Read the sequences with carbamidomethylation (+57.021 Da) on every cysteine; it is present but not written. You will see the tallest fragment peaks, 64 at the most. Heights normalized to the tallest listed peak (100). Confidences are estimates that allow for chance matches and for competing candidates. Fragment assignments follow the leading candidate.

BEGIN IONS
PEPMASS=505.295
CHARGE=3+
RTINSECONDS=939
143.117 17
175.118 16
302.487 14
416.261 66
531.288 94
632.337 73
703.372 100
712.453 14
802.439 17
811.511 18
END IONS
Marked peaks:
| m/z | ion |
|---|---|
| 175.12 | y1 +R |
| 416.26 | y4 +VAA |
| 531.29 | y5 +D |
| 632.34 | y6 +T |
| 703.37 | y7 +A |
| 802.44 | y8 +V |
| 811.51 | b8 |
Top candidate: AGKKDVLVATDVAAR - 0.90
Mods: none
Formula: C65H116N20O21
Theoretical neutral mass: 1512.8624 Da
Matched intensity: 89%
Cleavages seen: 6 of 14
Neutral mass: 1512.863 Da
Order not shown by the fragments: A1-L7, V12-A14

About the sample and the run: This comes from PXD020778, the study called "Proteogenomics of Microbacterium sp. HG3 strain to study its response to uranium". Derived from Microbacterium sp. Experimental condition: strain: HG3. Proteolytic enzyme: trypsin. Acquisition instrument: Q Exactive HF.